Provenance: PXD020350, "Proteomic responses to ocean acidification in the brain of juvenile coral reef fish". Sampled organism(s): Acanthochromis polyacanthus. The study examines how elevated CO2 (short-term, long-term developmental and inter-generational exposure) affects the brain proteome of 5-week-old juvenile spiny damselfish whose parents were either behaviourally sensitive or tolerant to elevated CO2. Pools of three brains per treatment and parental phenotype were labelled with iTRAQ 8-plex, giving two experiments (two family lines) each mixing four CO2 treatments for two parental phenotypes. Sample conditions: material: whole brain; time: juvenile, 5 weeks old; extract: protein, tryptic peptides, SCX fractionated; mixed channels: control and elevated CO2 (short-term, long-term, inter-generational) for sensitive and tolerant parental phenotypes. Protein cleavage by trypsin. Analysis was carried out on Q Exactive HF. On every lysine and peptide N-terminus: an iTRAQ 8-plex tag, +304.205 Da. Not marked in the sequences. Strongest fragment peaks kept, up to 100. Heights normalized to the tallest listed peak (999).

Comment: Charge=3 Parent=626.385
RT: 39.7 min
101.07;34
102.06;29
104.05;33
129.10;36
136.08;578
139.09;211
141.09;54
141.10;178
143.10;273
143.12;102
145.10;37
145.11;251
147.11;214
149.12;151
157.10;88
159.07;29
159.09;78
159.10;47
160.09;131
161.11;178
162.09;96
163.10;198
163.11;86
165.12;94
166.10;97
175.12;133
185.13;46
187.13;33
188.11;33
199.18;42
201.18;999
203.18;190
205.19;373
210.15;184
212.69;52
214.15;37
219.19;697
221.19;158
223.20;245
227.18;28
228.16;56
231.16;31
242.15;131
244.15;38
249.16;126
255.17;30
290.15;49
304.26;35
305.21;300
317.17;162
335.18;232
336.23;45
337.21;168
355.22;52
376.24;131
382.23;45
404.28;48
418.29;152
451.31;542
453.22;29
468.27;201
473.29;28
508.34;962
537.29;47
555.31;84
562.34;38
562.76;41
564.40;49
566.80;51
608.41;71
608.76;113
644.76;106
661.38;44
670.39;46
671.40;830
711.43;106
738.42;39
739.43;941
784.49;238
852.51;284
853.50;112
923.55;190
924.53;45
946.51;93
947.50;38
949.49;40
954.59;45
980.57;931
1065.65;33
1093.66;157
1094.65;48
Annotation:
- 136.08: imm. Y
- 185.13: internal AL
- 199.18: internal LI-28
- 227.18: internal LI
- 242.15: internal IAG
- 305.21: cleaved tag
- 451.31: y1
- 468.27: b1
- 508.34: y2
- 537.29: b2-18
- 555.31: b2
- 671.40: y3
- 739.43: b4
- 784.49: y4
- 852.51: b5
- 923.55: b6
- 954.59: y6
- 980.57: b7
ID: YSALIAGIIYGK
Reliability: 99%
Next best: none found
Theoretical neutral mass: 1876.1283 Da | Intensity explained: 43% | Cleavages seen: 10 of 11 | From protein: ATP synthase F(0) complex subunit e, mitochondrial (A0A3Q1FFM8) | Position in protein: 16-27 | Organism: Acanthochromis polyacanthus | Observed mass: 1876.133 Da | Order taken from the database: A3-L4